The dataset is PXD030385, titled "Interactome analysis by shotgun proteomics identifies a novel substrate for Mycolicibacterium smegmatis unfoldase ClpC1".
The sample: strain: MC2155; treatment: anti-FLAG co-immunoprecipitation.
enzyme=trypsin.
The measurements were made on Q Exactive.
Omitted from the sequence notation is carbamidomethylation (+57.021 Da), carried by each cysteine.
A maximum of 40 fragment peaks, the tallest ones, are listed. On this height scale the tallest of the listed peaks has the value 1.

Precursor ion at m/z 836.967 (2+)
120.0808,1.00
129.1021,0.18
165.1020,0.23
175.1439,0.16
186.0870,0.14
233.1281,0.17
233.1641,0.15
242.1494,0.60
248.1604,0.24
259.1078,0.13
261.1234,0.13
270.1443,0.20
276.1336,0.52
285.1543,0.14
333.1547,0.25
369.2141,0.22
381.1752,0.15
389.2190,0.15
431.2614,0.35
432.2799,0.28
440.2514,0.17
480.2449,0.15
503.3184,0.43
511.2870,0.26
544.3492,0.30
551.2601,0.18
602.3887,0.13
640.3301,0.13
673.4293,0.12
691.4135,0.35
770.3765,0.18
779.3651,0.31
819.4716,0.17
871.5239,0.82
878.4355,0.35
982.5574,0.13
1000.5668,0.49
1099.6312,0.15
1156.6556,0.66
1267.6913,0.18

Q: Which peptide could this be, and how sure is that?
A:
#1 AGIFQGVEPTAVAALTK | 99%

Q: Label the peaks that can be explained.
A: 248.1604 is y2 | 432.2799 is y4 | 503.3184 is y5 | 602.3887 is y6 | 673.4293 is y7 | 871.5239 is y9 | 1000.5668 is y10 | 1099.6312 is y11 | 1156.6556 is y12 | 242.1494 is b3 | 389.2190 is b4 | 129.1021 is y1-18 | 982.5574 is y10-18 | 1267.6913 is y13-17 | 186.0870 is internal-QG | 270.1443 is internal-PTA | 276.1336 is internal-FQ | 285.1543 is internal-QGV | 333.1547 is internal-FQG | 369.2141 is internal-PTAV | 440.2514 is internal-PTAVA | 511.2870 is internal-PTAVAA | 120.0808 is imm F

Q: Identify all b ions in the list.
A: b3 and b4.